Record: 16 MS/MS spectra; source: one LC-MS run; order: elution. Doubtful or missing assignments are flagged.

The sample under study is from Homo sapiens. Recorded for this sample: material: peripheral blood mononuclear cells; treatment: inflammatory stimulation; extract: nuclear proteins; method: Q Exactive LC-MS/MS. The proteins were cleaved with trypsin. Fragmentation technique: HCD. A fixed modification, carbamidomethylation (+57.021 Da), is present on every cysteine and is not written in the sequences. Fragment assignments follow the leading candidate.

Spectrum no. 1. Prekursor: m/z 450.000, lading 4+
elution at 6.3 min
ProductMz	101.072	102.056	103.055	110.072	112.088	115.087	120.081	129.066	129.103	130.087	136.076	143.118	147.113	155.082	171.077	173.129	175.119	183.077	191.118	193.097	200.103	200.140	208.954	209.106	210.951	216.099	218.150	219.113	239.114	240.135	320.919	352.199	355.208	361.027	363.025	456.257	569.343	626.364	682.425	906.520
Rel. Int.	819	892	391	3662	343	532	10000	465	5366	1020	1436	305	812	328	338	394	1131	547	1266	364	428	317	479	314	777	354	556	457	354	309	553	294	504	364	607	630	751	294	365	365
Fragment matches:
y1 +K: 147.113
y2 +A: 218.150
y3 +H: 355.208
y4 +T: 456.257
y5 +L: 569.343
y6 +I: 682.425
y8 +SH: 906.520
b2 +FA: 219.113
y1-H2O: 129.103
y1-NH3: 130.087
y2-H2O: 200.140
a2: 191.118
AQ internal: 200.103
QS internal: 216.099
TH internal: 239.114
LTH internal: 352.199
immonium Q: 101.072
immonium H: 110.072
immonium F: 120.081
Top candidate: FAQSTNLKSHILTHAK selected as M+1 0.85
Source protein: Transcriptional repressor protein YY1 (YY1, P25490)

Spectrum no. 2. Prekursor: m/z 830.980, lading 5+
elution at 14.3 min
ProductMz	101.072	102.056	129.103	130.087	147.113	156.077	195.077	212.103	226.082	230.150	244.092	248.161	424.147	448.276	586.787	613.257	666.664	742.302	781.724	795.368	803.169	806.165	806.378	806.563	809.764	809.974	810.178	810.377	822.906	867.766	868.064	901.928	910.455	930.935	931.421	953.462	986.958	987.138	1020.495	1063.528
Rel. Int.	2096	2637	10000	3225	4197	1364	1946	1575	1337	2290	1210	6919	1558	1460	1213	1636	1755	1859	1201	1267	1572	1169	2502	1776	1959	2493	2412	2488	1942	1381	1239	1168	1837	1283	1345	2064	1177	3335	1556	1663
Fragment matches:
y1 +K: 147.113
y2 +T: 248.161
y4 +TV: 448.276
y16^3: 666.664
y25^3: 1020.495
y1-H2O: 129.103
y1-NH3: 130.087
y2-H2O: 230.150
immonium Q: 101.072
immonium E: 102.056
Top candidate: [Carbamyl]-M[Oxidation]QNDTAENETTEKEEKSESRQERYEIEETETVTK 0.60

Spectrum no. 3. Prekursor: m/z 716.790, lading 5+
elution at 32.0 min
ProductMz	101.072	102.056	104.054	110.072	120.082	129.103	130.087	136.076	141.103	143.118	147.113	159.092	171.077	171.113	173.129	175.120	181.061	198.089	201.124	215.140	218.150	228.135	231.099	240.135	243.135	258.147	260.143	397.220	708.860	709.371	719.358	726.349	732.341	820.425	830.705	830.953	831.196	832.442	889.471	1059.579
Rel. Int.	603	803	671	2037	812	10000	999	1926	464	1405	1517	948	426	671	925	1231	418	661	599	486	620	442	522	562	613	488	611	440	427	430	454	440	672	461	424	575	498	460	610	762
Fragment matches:
y1 +K: 147.113
y2 +A: 218.150
y7: 719.358
y8 +L: 832.442
y9 +G: 889.471
y11 +GL: 1059.579
b2 +MK: 260.143
y1-H2O: 129.103
y1-NH3: 130.087
y2-NH3: 201.124
GLG internal: 228.135
SGL-H2O internal: 240.135
SGL internal: 258.147
immonium E: 102.056
immonium M: 104.054
immonium H: 110.072
Top candidate: MKIEEVKSTTKTQ[Deamidated]RIASHSHVKGLGLDESGLAK 0.35; alternatively MKIEEVKSTTKTQRIASHSHVKGLGLDESGLAK selected as M+1 0.25
The 1 Da shift has two readings: isotope or deamidation.

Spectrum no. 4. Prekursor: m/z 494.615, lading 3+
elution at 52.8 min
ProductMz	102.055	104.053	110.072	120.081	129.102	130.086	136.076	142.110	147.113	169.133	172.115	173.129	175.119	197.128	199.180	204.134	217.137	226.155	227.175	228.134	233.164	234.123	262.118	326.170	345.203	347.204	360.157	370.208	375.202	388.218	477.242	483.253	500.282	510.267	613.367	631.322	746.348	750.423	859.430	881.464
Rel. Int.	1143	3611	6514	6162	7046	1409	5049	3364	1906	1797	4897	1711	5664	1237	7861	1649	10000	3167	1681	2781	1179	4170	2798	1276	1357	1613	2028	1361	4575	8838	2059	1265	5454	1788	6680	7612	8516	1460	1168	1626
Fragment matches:
y1 +K: 147.113
y2 +G: 204.134
y4 +PS: 388.218
y6 +PK: 613.367
y7 +H: 750.423
y8 +M: 881.464
b2 +IL: 227.175
y1-H2O: 129.102
y1-NH3: 130.086
y4-H2O: 370.208
a2: 199.180
LNF internal: 375.202
immonium M: 104.053
immonium H: 110.072
immonium F: 120.081
Top candidate: ILNFLMHPKPSGK 0.99
Source protein: Protein DEK (DEK, P35659)

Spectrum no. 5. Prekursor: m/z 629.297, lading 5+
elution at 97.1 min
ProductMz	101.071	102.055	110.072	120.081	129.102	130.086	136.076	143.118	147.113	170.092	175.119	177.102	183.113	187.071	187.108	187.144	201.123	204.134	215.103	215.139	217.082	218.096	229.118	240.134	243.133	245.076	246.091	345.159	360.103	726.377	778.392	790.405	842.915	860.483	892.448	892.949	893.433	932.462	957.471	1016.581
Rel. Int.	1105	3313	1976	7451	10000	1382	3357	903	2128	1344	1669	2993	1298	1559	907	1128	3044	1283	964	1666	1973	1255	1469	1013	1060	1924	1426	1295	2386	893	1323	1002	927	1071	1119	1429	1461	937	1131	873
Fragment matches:
y1 +K: 147.113
y2 +G: 204.134
y13^2: 778.392
y14^2 +E: 842.915
y15^2 +V: 892.448
b2 +NM: 246.091
b3 +V: 345.159
y1-H2O: 129.102
y1-NH3: 130.086
y2-NH3: 187.108
a2: 218.096
DED internal: 360.103
immonium E: 102.055
immonium Y: 136.076
y15^2 isotope: 892.949
Top candidate: NMVGAGEVDEDLEVETKEECEKYGKVGK 0.90
Source protein: Splicing factor 45 (RBM17, Q96I25)

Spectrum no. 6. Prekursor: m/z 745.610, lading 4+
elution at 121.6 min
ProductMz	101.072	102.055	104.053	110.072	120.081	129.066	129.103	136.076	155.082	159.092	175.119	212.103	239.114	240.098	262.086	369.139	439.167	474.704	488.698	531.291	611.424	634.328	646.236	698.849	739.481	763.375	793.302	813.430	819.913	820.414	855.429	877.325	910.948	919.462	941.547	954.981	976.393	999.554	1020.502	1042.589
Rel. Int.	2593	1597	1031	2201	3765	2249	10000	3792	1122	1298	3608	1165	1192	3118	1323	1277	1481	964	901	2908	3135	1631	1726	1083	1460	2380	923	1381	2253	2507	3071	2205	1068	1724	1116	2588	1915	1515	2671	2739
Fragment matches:
y1 +R: 175.119
y4 +EQV: 531.291
y10^2: 634.328
y11^2 +E: 698.849
y12^2 +E: 763.375
y13^2 +L: 819.913
y14^2 +A: 855.429
y15^2 +Q: 919.462
y16^2 +A: 954.981
y17^2 +M: 1020.502
y15-NH3^2: 910.948
b2-H2O: 239.114
b2-NH3: 240.098
b3-NH3: 369.139
a1: 101.072
immonium E: 102.055
immonium M: 104.053
immonium H: 110.072
immonium F: 120.081
immonium Y: 136.076
y13^2 isotope: 820.414
Top candidate: QQEYDFKMAQALEELRSQHDEQVR selected as M+1 0.90
Source protein: Lamin-B2 (LMNB2, Q03252)

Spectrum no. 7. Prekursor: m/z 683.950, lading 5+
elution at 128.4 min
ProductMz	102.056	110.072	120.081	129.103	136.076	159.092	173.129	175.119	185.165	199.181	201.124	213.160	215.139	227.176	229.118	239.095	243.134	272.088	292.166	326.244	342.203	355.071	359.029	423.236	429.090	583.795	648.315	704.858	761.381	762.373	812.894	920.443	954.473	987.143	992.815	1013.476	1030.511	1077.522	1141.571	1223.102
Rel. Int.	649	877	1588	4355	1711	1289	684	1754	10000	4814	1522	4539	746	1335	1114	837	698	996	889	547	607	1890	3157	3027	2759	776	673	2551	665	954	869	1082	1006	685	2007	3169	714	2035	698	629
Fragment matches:
y1 +R: 175.119
y3 +FT: 423.236
y9^2: 583.795
y10^2 +E: 648.315
y11^2 +I: 704.858
y12^2 +D: 762.373
y13^2 +T: 812.894
y15^2 +SQ: 920.443
y17^2 +GE: 1013.476
y18^2 +K: 1077.522
y19^2 +K: 1141.571
y19^3: 761.381
y20^2 +Y: 1223.102
y24^3: 954.473
y25^3 +D: 992.815
y26^3 +L: 1030.511
b2 +IV: 213.160
b3 +L: 326.244
a2: 185.165
SL-CO internal: 173.129
LL-CO internal: 199.181
SL internal: 201.124
IT internal: 215.139
LL internal: 227.176
LD internal: 229.118
LE internal: 243.134
YK internal: 292.166
LLD internal: 342.203
immonium E: 102.056
immonium F: 120.081
immonium Y: 136.076
Top candidate: IVLLDSSLEYKKGESQTDIEITREEDFTR selected as M+1 0.90
Source protein: T-complex protein 1 subunit gamma (CCT3, P49368)

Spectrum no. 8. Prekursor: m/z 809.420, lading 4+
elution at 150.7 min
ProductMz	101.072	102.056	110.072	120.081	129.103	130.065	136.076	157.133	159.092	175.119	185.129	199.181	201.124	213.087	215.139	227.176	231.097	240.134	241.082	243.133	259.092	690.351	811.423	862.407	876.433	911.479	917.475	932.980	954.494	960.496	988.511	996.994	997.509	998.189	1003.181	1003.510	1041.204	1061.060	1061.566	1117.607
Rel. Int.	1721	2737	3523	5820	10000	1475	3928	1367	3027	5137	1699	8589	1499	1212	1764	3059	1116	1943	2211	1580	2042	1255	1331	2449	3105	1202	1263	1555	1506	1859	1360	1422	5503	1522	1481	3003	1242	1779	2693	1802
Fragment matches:
y1 +R: 175.119
y10^2: 690.351
y13^2 +MQL: 876.433
y14^2 +L: 932.980
y15^2 +Q[Deamidated]: 997.509
y16^2 +K: 1061.566
y21^3: 917.475
y22^3 +E: 960.496
y23^3 +E: 1003.510
y24^3 +L: 1041.204
b2 +LL: 227.176
y15-H2O^2: 988.511
a2: 199.181
LE-CO internal: 215.139
EE-CO internal: 231.097
EE-H2O internal: 241.082
LE internal: 243.133
EE internal: 259.092
immonium Q: 101.072
immonium E: 102.056
immonium Y: 136.076
Top candidate: LLEEEEEKLKQ[Deamidated]LMQLKEEQERYIER 0.75; alternatively LLEEEEEKLKQLMQ[Deamidated]LKEEQERYIER 0.10; alternatively LLEEEEEKLKQLMQLKEEQERYIER selected as M+1 0.05
Source protein: Differentially expressed in FDCP 6 homolog (DEF6, Q9H4E7)

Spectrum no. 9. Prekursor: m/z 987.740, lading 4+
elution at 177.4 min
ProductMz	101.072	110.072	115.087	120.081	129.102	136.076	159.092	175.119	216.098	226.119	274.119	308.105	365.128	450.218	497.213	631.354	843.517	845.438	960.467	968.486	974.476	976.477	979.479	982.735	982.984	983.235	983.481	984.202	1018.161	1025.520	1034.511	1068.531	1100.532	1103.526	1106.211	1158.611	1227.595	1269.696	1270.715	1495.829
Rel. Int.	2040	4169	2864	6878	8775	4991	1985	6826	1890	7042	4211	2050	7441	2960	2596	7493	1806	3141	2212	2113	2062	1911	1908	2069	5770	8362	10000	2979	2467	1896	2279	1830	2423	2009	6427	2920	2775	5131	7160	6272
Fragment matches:
y1 +R: 175.119
y6: 631.354
y8 +VD: 845.438
y9 +D: 960.467
y17^2: 968.486
y19^2 +AE: 1068.531
y28^3: 1103.526
y11-NH3: 1227.595
p-H2O^4: 983.235
p-NH3^4: 983.481
immonium Q: 101.072
immonium F: 120.081
Top candidate: LREKLQEEMLQREEAEN[Deamidated]TLQSFRQDVDNASLAR 0.25; alternatively LREKLQEEMLQREEAENTLQSFRQ[Deamidated]DVDNASLAR 0.20; alternatively LREKLQEEMLQREEAENTLQ[Deamidated]SFRQDVDNASLAR 0.15
The doubt is over which residue is modified.

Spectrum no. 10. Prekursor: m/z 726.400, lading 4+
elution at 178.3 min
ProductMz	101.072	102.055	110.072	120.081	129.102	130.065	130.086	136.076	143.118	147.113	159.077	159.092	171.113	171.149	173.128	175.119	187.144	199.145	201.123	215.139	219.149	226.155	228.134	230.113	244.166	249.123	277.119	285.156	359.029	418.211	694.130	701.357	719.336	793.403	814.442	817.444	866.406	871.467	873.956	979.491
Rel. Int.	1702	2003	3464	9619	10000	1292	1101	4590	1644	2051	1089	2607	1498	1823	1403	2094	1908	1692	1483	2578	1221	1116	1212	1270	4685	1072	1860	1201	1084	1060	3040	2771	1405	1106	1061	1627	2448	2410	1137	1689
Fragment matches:
y1 +K: 147.113
y2 +P: 244.166
y14^2: 817.444
b6: 701.357
b7 +L: 814.442
b8 +G: 871.467
y1-H2O: 129.102
y1-NH3: 130.086
y2-H2O: 226.155
GLN internal: 285.156
immonium E: 102.055
immonium Y: 136.076
immonium W: 159.092
Top candidate: KGTDLWLGVDALGLNIYEKDDKLTPK 0.60

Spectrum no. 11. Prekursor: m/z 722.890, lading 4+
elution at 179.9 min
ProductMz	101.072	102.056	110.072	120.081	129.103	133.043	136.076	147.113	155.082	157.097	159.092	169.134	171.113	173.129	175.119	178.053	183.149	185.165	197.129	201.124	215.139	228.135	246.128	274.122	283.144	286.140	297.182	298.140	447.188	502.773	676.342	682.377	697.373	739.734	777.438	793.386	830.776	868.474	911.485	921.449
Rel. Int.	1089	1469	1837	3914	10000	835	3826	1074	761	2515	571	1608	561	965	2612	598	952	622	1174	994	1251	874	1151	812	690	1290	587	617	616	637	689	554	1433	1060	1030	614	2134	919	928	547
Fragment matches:
y1 +R: 175.119
y8^2: 502.773
y11^2 +FLE: 697.373
y17^3: 682.377
y19^3 +AT: 739.734
y20^3 +I: 777.438
y21^3 +C: 830.776
y22^3 +I: 868.474
y23^3 +E: 911.485
b2 +GV: 157.097
b3 +E: 286.140
a2: 129.103
PG internal: 155.082
NL internal: 228.135
IC-CO internal: 246.128
IC internal: 274.122
immonium E: 102.056
immonium F: 120.081
immonium C(cam): 133.043
Top candidate: GVEICIATPGRLIDFLECGKTNLRR 0.90
Source protein: Probable ATP-dependent RNA helicase DDX5 (DDX5, P17844)

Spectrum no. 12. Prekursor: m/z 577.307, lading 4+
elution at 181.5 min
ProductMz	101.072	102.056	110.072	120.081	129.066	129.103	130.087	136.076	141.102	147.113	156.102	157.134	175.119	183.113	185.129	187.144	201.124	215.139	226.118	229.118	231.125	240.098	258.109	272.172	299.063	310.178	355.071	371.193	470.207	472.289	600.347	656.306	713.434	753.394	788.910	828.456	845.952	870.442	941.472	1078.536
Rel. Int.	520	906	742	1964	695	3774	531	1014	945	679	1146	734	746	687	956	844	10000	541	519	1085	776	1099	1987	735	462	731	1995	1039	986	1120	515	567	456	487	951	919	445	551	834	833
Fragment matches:
y1 +K: 147.113
y2 +Y: 310.178
y3 +C: 470.207
y5 +SV: 656.306
y7 +TL: 870.442
y8 +A: 941.472
y9 +H: 1078.536
y13^2: 753.394
y14^2 +A: 788.910
b2 +DI: 229.118
y1-H2O: 129.103
y1-NH3: 130.087
a2: 201.124
IA-CO internal: 157.134
IA internal: 185.129
TL-CO internal: 187.144
TL internal: 215.139
ALAD internal: 371.193
immonium H: 110.072
immonium Y: 136.076
Top candidate: DISSTLIALADKHATLSVCYK 0.99
Source protein: Metastasis-associated protein MTA1 (MTA1, Q13330)

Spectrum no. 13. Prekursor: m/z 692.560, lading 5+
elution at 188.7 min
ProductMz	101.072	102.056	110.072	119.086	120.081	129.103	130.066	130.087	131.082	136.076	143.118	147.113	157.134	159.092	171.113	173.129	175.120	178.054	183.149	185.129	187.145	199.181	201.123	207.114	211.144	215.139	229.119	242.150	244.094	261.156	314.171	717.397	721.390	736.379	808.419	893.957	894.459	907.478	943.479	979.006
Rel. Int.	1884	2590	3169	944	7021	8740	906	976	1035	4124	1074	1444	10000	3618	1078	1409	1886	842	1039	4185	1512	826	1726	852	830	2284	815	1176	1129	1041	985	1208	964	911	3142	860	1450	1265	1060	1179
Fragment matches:
y1 +K: 147.113
y2 +N: 261.156
y2^2: 131.082
y15^2: 893.957
y17^2 +AV: 979.006
b2 +AI: 185.129
b3 +E: 314.171
y1-H2O: 129.103
y1-NH3: 130.087
a2: 157.134
AV-CO internal: 143.118
AV internal: 171.113
LS-CO internal: 173.129
LS internal: 201.123
DL internal: 229.119
LQ internal: 242.150
NE internal: 244.094
immonium Q: 101.072
immonium E: 102.056
immonium H: 110.072
immonium F: 120.081
y15^2 isotope: 894.459
Top candidate: AIEALKEFNEDGALAVLQQFKDSDLSHVQNK selected as M+1 0.60

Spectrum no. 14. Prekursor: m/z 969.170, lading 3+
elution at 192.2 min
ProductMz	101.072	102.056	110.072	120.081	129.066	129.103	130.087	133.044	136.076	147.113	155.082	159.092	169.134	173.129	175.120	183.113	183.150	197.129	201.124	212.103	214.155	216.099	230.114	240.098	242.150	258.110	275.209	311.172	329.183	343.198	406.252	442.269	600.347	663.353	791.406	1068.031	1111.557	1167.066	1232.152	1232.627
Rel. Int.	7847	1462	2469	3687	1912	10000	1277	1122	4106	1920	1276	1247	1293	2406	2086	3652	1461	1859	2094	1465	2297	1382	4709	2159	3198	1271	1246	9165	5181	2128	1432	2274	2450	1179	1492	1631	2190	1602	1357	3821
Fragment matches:
y1 +K: 147.113
y2 +K: 275.209
y3 +M: 406.252
y5 +EQ: 663.353
y6 +Q: 791.406
y17^2: 1068.031
y18^2 +S: 1111.557
b2 +VT: 201.124
b3 +Q: 329.183
b4 +I: 442.269
y1-H2O: 129.103
y1-NH3: 130.087
y19-NH3^2: 1167.066
b2-H2O: 183.113
b3-H2O: 311.172
a2: 173.129
TQI internal: 343.198
immonium Q: 101.072
immonium E: 102.056
immonium F: 120.081
immonium C(cam): 133.044
Top candidate: VTQILQSPAFREDLECLIQEQMKK selected as M+1 0.75; alternatively VTQILQ[Deamidated]SPAFREDLECLIQEQMKK 0.15
The 1 Da shift has two readings: isotope or deamidation.
Source protein: Gamma-adducin (ADD3, Q9UEY8)

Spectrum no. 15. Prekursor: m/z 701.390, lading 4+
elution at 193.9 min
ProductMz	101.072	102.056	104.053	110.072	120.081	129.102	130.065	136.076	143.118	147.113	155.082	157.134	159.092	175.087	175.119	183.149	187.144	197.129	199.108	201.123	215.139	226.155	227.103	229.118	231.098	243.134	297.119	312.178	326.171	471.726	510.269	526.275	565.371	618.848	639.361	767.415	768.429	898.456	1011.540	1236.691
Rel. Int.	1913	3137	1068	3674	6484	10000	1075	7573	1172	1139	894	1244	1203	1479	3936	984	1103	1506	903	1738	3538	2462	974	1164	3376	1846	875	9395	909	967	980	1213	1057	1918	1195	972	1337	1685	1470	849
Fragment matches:
y1 +R: 175.119
y2 +H: 312.178
y4 +VD: 526.275
y5 +L: 639.361
y6 +Q: 767.415
y7 +M: 898.456
y8 +L: 1011.540
y10 +PK: 1236.691
y10^2: 618.848
b2 +EL: 243.134
b5-H2O: 565.371
a1: 102.056
a2: 215.139
PK internal: 226.155
immonium Q: 101.072
immonium M: 104.053
immonium H: 110.072
Top candidate: ELIKVLEEANQAINPKLMQLVDHR selected as M+1 0.85
Source protein: Probable ATP-dependent RNA helicase DDX17 (DDX17, Q92841)

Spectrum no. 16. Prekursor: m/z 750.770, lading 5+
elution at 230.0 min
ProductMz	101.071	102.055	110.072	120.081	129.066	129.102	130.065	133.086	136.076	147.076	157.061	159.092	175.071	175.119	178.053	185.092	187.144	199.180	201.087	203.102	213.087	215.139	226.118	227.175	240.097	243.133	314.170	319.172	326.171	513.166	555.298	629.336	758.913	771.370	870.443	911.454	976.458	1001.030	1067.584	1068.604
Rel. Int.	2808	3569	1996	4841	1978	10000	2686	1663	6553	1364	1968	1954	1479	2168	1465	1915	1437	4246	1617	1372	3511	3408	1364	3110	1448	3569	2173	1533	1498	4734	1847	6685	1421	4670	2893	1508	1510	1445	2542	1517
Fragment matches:
y1 +R: 175.119
y3 +GS: 319.172
y5 +HV: 555.298
y7 +SE: 771.370
y8 +V: 870.443
y23^3: 911.454
a1: 102.055
LEA internal: 314.170
immonium Q: 101.071
immonium H: 110.072
immonium Y: 136.076
immonium W: 159.092
Top candidate: EWTEQETLLLLEALEMYKDDWNKVSEHVGSR selected as M+1 0.60